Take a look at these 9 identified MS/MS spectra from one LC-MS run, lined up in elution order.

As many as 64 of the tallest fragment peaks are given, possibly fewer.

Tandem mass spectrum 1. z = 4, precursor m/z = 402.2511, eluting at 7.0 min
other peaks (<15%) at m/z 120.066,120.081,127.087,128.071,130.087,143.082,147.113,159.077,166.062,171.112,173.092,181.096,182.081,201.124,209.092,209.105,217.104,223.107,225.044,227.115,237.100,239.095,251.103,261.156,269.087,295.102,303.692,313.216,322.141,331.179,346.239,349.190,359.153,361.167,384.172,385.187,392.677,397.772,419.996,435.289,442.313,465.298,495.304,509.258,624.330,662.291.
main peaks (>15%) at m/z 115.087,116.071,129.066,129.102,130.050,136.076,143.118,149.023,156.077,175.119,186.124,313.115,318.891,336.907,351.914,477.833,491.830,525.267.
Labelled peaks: 120.066 y1; 136.076 imm. Y; 159.077 y2-H2O; 322.141 y3-H2O; 397.772 b7-H2O²⁺; 435.289 b8²⁺; 491.830 b9²⁺; 525.267 y5; 624.330 y6
Call: AKRTKKVGIVGKYGT
Chance of being right: 0.90
Neutral mass: 1604.975 Da

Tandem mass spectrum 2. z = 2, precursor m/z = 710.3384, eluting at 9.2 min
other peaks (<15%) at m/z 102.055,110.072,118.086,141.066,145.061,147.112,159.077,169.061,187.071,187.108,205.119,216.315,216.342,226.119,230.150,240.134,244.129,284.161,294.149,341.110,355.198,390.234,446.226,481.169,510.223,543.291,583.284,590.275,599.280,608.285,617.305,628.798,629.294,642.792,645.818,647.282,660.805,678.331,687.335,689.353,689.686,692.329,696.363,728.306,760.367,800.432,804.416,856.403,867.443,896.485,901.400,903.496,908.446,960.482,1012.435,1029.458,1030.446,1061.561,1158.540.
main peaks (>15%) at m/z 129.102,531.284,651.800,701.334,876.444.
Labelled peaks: 102.055 a1; 118.086 y1; 145.061 int GS; 159.077 a2; 169.061 b2-H2O; 187.071 b2; 187.108 y2-H2O; 205.119 y2; 244.129 y3-H2O; 341.110 b4-H2O; 390.234 y4; 531.284 y10²⁺; 543.291 int REEK; 599.280 b12-H2O²⁺; 608.285 b12²⁺; 617.305 y12²⁺; 642.792 b13-H2O²⁺; 645.818 y13²⁺; 651.800 b13²⁺; 701.334 p-H2O²⁺; 804.416 y7; 901.400 b9; 903.496 y8; 1012.435 b10-H2O; 1030.446 b10; 1061.561 y10; 1158.540 b11
Call: EGGDGTVREEKGSV
Chance of being right: 0.99
Neutral mass: 1418.662 Da
Likely co-fragmented peptide: ADKPEKEEDKSILHSEM[Oxidation]K, 3+, precursor 710.68. Ions: 147.112 y1; 294.149 y2; 510.223 y4; 647.282 y5; 760.367 y6; 960.482 y8

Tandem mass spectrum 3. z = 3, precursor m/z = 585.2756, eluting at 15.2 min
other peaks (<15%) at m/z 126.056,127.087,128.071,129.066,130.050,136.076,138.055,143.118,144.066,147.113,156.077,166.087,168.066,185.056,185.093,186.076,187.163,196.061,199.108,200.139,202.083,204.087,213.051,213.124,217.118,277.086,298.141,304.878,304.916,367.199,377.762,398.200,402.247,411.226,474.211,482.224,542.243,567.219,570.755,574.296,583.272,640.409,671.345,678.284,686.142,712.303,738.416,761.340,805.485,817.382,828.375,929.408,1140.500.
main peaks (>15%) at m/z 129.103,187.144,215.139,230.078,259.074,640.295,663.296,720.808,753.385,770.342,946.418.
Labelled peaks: 129.066 y1-H2O; 130.050 y1-NH3; 187.144 a2; 215.139 b2; 402.247 y3; 411.226 b4-H2O; 542.243 y9²⁺; 570.755 y10²⁺; 574.296 y5; 663.296 y12²⁺; 671.345 b7; 712.303 y13-NH3²⁺; 720.808 y13²⁺; 761.340 y14-H2O²⁺; 770.342 y14²⁺; 817.382 y7; 929.408 y8-NH3; 946.418 y8; 1140.500 y10
Call: TLVDGQGHENEGDRVQ
Chance of being right: 0.99
Neutral mass: 1752.805 Da

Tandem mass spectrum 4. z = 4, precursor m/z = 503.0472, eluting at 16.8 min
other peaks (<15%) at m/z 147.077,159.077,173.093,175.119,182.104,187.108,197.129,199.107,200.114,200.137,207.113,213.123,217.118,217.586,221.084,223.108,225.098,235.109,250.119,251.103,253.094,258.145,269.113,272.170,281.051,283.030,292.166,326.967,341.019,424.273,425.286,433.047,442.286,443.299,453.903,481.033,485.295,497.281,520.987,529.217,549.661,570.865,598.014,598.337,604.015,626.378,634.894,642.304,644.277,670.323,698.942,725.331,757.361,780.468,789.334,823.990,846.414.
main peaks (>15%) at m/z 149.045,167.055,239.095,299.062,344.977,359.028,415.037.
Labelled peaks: 175.119 y1; 182.104 b3²⁺; 200.137 b2; 272.170 y2; 549.661 y14³⁺; 570.865 y10²⁺; 604.015 y15³⁺; 626.378 y11-NH3²⁺; 634.894 y11²⁺; 698.942 y12²⁺; 780.468 y13²⁺; 823.990 y14²⁺
Call: AKYSYKQSKTRALLVPR
Chance of being right: 0.90
Neutral mass: 2008.160 Da

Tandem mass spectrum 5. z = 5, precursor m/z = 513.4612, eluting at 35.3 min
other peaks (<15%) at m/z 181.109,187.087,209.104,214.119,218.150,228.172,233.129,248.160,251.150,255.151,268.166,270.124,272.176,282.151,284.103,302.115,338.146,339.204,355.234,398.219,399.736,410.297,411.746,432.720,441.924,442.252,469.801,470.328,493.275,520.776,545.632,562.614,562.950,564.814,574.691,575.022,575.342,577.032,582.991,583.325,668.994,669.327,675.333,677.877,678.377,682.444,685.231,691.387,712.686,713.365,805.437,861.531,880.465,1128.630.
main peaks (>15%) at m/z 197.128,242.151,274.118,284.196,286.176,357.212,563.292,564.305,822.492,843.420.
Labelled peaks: 242.151 b2; 282.151 y4²⁺; 562.614 y13³⁺; 562.950 y13³⁺ 13C; 563.292 y4; 691.387 y5; 712.686 y17³⁺; 713.365 y11²⁺; 805.437 y6; 843.420 y13²⁺
Call: LQWIEAHPYKEEYANKPQRY
Chance of being right: 0.90
Neutral mass: 2562.270 Da

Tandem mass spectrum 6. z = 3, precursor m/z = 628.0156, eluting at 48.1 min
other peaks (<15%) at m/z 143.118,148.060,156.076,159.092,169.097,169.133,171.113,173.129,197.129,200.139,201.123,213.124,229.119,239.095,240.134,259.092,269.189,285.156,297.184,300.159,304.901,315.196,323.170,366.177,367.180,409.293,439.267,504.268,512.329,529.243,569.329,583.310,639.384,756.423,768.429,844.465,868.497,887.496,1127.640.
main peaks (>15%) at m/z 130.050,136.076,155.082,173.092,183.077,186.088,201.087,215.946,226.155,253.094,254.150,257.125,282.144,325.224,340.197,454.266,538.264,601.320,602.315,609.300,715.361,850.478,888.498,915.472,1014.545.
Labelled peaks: 130.050 y1-H2O; 148.060 y1; 173.092 a2; 183.077 b2-H2O; 201.087 b2; 257.125 int ANA; 259.092 y2-H2O; 282.144 b3-H2O; 285.156 int VAN; 300.159 b3; 325.224 int PKV; 340.197 int NPK; 439.267 int NPKV; 454.266 int PKVE; 504.268 y4; 538.264 b6-H2O; 583.310 y5-H2O; 601.320 y5; 609.300 b7-H2O; 715.361 y6; 756.423 y14²⁺; 850.478 b9-H2O; 868.497 b9; 915.472 y8; 1014.545 y9; 1127.640 y10
Call: EAVANAAKIVSLNPKVEE
Chance of being right: 0.99
Neutral mass: 1881.025 Da

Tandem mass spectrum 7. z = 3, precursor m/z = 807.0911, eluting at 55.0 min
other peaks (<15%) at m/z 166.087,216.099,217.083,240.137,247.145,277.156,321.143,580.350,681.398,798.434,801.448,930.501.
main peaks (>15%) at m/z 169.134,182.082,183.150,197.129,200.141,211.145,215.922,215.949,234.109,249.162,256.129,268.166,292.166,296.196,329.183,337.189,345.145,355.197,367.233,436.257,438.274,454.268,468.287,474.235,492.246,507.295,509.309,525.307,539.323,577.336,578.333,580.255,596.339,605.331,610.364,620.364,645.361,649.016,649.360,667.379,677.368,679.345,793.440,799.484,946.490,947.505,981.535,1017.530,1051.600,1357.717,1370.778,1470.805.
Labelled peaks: 182.082 y1; 329.183 b3; 345.145 y2; 454.268 int PVEK; 474.235 b4-H2O; 492.246 b4; 577.336 a5; 605.331 b5; 801.448 b7; 930.501 b8
Call: [Acetyl]-SAKYIPVEKGVKNSPSYAIYY
Chance of being right: 0.90
Neutral mass: 2418.251 Da

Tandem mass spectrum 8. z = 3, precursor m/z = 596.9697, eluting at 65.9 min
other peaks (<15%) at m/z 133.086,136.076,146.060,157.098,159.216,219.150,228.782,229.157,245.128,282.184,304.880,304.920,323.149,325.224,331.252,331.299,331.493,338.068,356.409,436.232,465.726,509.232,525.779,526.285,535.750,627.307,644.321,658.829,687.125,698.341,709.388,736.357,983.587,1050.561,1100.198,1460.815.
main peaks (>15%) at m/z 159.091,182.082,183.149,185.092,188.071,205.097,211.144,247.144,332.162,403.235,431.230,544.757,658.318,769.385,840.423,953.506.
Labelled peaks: 159.091 imm. W; 205.097 y1; 323.149 b4; 436.232 b5; 465.726 b10²⁺; 509.232 b11²⁺; 535.750 b12-H2O²⁺; 544.757 b12²⁺; 658.318 b15²⁺; 736.357 b8
Call: AGHGLGGWGHSALGGVGLW
Chance of being right: 0.90
Neutral mass: 1787.887 Da

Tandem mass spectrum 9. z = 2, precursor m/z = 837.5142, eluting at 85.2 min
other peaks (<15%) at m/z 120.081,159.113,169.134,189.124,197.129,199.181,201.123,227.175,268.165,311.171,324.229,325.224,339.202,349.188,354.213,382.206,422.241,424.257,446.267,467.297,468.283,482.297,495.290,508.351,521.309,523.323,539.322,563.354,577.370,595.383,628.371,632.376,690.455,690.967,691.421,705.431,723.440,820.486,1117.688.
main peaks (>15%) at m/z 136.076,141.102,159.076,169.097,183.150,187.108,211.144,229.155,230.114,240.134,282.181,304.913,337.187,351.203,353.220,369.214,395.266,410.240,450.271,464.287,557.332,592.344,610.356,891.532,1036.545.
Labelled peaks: 189.124 y2; 199.181 a2; 227.175 b2; 324.229 b3; 508.351 b5; 539.322 y6-H2O; 557.332 y6; 577.370 b6-H2O; 595.383 b6; 610.356 y7-H2O; 628.371 y7; 690.455 b7-H2O; 723.440 y8-H2O; 820.486 y9-H2O; 891.532 y10-H2O
Call: ILPLASIGAPIAPALSVA
Chance of being right: 0.90
Neutral mass: 1673.014 Da

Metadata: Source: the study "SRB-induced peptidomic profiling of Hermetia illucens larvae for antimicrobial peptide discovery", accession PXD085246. organism=Hermetia illucens. The study looks for antimicrobial peptides that black soldier fly larvae make when challenged with the sulfate-reducing bacterium Desulfovibrio vulgaris. Fifth-instar larvae injected with D. vulgaris were compared with untreated control larvae by peptidomics, and upregulated peptides were screened as antimicrobial candidates. Experimental condition: material: whole larvae; time: fifth-instar larvae, 24 h after challenge; treatment: untreated control; extract: 8 M urea lysate, ultrafiltration filtrate (peptides). Was there a digestion step? No, the peptides were measured without protease treatment. Instrument: Q Exactive HF-X; fragmentation: HCD.